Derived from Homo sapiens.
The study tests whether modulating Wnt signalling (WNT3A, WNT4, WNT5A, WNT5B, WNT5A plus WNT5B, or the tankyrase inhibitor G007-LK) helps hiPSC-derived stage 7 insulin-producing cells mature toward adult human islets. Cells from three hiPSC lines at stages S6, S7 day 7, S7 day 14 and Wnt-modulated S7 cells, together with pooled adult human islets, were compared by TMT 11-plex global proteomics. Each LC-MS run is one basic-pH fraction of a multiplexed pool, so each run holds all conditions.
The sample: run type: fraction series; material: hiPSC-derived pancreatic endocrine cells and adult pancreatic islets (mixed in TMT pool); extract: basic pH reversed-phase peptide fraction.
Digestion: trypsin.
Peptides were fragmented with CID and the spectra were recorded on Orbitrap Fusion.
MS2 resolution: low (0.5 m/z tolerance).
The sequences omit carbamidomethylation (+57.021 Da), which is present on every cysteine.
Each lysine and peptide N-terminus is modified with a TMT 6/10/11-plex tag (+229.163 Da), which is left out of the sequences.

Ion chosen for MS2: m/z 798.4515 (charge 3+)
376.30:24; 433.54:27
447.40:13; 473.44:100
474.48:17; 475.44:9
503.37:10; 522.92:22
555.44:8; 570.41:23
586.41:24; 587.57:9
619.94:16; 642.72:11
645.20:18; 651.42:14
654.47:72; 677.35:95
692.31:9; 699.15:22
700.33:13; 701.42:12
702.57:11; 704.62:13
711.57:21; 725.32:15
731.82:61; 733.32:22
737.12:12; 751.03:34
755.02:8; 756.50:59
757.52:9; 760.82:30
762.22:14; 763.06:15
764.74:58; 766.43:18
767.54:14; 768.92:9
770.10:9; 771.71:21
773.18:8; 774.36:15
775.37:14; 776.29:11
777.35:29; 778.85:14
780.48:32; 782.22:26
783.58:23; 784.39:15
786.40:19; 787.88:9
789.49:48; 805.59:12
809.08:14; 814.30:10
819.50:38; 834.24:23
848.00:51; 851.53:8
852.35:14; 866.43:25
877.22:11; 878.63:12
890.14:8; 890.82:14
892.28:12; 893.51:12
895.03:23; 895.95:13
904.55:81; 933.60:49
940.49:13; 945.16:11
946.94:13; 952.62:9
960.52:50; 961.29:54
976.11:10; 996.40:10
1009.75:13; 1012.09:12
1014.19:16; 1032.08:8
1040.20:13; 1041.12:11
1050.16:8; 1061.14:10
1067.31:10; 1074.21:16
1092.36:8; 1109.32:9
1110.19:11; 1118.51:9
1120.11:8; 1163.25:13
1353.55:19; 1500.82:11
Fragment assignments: {"y1": 376.30, "y2": 473.44, "y3": 586.41, "y5": 756.50, "y6": 893.51, "y14(2+)": 892.28, "y15(2+)": 940.49, "y16(2+)": 976.11, "b9(2+)": 555.44, "b10(2+)": 619.94, "b11(2+)": 677.35, "b12": 1500.82, "b12(2+)": 751.03, "b13(2+)": 819.50, "b14(2+)": 848.00, "b15(2+)": 904.55, "b16(2+)": 961.29, "b17(2+)": 1009.75, "y2 M+1": 474.48, "y3 M+1": 587.57, "y5 M+1": 757.52}
Ranking:
  RGAPPSSNIEDFHGLLPK [secure]
Modifications: only the fixed ones; Formula: C102[13C]8H175N27[15N]2O30; Calculated monoisotopic mass: 2392.3269 Da; Precursor error: +2.4 ppm; Matched intensity: 33%; From protein: Matrin-3 (MATR3, P43243); Position in protein: 270-287; Organism: Homo sapiens; Precursor neutral mass: 2392.333 Da; Stretches of unproven order: R1-G2, P5-I9